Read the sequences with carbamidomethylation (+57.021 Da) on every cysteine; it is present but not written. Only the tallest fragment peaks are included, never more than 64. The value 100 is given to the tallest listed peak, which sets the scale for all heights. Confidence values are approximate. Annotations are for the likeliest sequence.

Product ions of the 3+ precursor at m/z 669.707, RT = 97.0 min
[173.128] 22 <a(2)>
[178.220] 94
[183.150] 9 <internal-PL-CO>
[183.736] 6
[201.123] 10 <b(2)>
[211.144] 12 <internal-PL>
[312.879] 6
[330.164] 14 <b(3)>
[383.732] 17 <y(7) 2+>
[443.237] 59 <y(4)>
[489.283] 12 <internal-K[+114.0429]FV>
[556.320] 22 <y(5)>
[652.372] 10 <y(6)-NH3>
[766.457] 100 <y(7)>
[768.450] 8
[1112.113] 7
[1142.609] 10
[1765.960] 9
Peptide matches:
* SIELFYK[+114.0429]FVPLLPGNR 0.90
Modifications: a diglycine remnant of ubiquitin on K7 | Chemical formula: C96H147N23O24 | Bonds covered: 5 of 15 | Protein: DNA-dependent protein kinase catalytic subunit (PRKDC, P78527) | Observed mass: 2006.099 Da

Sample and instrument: This one is from Homo sapiens. Recorded for this sample: strain: HEK293T; material: cells; genotype: mysterin ATPase mutant (K2426A/K2775A) overexpression; extract: K-ε-GG ubiquitin remnant peptide enrichment. The digest was prepared with trypsin. Data were collected with HCD fragmentation on Orbitrap Fusion Lumos.